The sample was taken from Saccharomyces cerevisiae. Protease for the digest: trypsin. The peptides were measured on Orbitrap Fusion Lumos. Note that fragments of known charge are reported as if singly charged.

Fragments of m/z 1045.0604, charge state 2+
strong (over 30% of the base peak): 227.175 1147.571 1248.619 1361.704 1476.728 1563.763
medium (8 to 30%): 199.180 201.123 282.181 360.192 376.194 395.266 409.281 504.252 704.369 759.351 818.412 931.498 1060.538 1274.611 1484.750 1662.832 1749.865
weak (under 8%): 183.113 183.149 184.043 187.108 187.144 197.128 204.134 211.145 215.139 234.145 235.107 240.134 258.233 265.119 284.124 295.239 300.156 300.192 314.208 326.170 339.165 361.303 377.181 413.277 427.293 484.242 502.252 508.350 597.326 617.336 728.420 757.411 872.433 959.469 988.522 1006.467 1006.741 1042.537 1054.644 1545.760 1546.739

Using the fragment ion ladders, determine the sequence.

Precursor (2+) at m/z 1045.0604: neutral mass 2088.106 Da.

The y ladder begins at 19.018 (water plus a proton) and is read from the C-terminus:
y(n) 376.194: +357.176 = residues left unassigned
y(n) 504.252: +128.058 = Q
y(n) 617.336: +113.084 = L/I
y(n) 704.369: +87.033 = S
y(n) 818.412: +114.043 = N
y(n) 931.498: +113.086 = L/I
y(n) 1060.538: +129.040 = E
y(n) 1147.571: +87.033 = S
y(n) 1248.619: +101.048 = T
y(n) 1361.704: +113.085 = L/I
y(n) 1476.728: +115.024 = D
y(n) 1563.763: +87.035 = S
y(n) 1662.832: +99.069 = V
y(n) 1749.865: +87.033 = S
Spacing between the final y ion and MH+: 339.25 = residues left unassigned

b series read N-terminus first; origin at a proton (1.007):
b2 227.175: +226.168 = tentatively L/I + L/I
b4 427.293: +200.118 = tentatively L/I + S, or T + V, order unknown
b(n) 728.420: +301.127 = residues left unassigned

Between the cleavages of b 227.175 and y 1749.865, by the precursor mass: 113.08 = L/I

Together the steps give <gap 226.168>LSVSDLTSELNSLQ<gap 357.176>, with each open stretch written as its mass. Mass does not tell L from I, so L stands for either.

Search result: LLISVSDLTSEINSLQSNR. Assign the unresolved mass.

The gap of 226.168 is LL, calculated 226.168.
The gap of 357.176 is SNR, calculated 357.176.
Whole peptide: calculated 2088.106 Da, measured 2088.106.

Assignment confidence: confident, 99%
Peak annotations: 376.194 is y3 +SNR; 504.252 is y4 +Q; 617.336 is y5 +L; 704.369 is y6 +S; 818.412 is y7 +N; 931.498 is y8 +I; 1060.538 is y9 +E; 1147.571 is y10 +S; 1248.619 is y11 +T; 1361.704 is y12 +L; 1476.728 is y13 +D; 1563.763 is y14 +S; 1662.832 is y15 +V; 1749.865 is y16 +S; 988.522 is y18^2 +LI; 227.175 is b2 +LL; 427.293 is b4 +IS; 728.420 is b7 +VSD; 1042.537 is y9-18; 1545.760 is y14-18; 1546.739 is y14-17; 409.281 is b4-18; 508.350 is b5-18; 199.180 is a2; 183.113 is internal-IS-18; 187.108 is internal-SV; 187.144 is internal-LT-28; 197.128 is internal-LT-18; 201.123 is internal-IS; 215.139 is internal-LT; 282.181 is internal-ISV-18; 300.192 is internal-ISV; 314.208 is internal-LIS; 413.277 is internal-LISV